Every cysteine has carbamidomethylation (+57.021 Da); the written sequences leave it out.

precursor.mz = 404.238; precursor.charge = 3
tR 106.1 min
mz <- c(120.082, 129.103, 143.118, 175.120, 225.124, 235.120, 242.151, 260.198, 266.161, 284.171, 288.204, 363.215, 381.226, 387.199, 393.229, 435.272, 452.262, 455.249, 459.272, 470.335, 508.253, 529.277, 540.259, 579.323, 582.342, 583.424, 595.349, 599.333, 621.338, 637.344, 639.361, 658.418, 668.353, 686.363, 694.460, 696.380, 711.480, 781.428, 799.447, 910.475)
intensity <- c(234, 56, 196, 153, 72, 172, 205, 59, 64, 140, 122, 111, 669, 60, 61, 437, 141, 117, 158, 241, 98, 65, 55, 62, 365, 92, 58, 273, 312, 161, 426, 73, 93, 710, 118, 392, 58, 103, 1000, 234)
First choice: AVLQLSFAPHK
ID confidence: secure
Next best: none found
Mods: none; Molecular formula: C57H91N15O14; Theoretical neutral mass: 1209.6870 Da; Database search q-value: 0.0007; Order not shown by the fragments: A1-Q4, H10-K11
Assigned peaks:
284.171 → y2
381.226 → y3
452.262 → y4
599.333 → y5
686.363 → y6
799.447 → y7
129.103 → y1-H2O
266.161 → y2-H2O
363.215 → y3-H2O
668.353 → y6-H2O
910.475 → y8-NH3
455.249 → y8-H2O++
595.349 → b6-NH3
143.118 → a2
235.120 → int. PH
242.151 → int. LQ
120.082 → imm. F

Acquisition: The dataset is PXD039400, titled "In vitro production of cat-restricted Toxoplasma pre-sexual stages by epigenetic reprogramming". The study's record names Homo sapiens and Toxoplasma gondii RH. Protease used: trypsin. The instrument used was Q Exactive HF.